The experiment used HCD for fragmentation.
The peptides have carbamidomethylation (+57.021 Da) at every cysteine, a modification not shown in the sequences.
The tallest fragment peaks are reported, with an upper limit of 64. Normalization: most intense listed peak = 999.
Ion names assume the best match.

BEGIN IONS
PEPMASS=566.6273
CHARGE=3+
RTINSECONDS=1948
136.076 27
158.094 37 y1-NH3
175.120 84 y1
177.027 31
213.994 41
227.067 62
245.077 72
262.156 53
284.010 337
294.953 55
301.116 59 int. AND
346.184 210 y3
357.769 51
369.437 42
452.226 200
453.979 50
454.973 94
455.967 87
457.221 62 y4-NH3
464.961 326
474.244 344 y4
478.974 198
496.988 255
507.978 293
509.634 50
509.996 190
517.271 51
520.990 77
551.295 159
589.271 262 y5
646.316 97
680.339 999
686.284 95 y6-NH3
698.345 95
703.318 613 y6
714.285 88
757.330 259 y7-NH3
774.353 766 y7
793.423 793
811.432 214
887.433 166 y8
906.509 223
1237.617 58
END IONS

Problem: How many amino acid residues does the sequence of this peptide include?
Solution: Its length is 15 residues.

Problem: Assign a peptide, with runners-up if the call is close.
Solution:
1. QQGRVEILANDQGNR | highly likely

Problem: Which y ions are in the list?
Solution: y1, y3, y4, y5, y6, y7 and y8.

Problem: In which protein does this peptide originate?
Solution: Heat shock 70 kDa protein 6 (HSPA6, P17066), residues 24 to 38; the same sequence is also encoded elsewhere (other genes: 1).